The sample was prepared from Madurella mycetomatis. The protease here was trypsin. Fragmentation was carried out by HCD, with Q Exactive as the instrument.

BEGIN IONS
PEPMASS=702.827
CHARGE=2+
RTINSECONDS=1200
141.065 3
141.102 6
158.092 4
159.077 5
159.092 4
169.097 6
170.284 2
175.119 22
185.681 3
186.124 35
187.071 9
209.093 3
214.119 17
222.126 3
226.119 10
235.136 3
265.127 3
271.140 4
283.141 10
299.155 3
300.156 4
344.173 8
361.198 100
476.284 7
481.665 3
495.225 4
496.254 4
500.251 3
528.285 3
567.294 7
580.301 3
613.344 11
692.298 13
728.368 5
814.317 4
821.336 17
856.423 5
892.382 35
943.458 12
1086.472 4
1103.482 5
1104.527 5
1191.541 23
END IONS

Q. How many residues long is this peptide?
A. Length: 12 residues.

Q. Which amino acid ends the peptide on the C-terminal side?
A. R = arginine.

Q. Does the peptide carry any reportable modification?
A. None to report.

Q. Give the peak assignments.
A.
- 158.092: y1-NH3
- 159.092: immonium W
- 175.119: y1
- 186.124: a2
- 214.119: b2
- 271.140: b3
- 344.173: y2-NH3
- 361.198: y2
- 496.254: b5-NH3
- 567.294: b6-NH3
- 692.298: y5
- 821.336: y6
- 892.382: y7
- 1191.541: y10

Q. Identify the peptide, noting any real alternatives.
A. NVGNKAESEDWR - very strong, 99%

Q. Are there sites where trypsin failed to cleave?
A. The peptide has 1, after K5.

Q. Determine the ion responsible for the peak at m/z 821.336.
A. Peak m/z 821.336 -> y6: the last 6 residues (ESEDWR), charge 1+.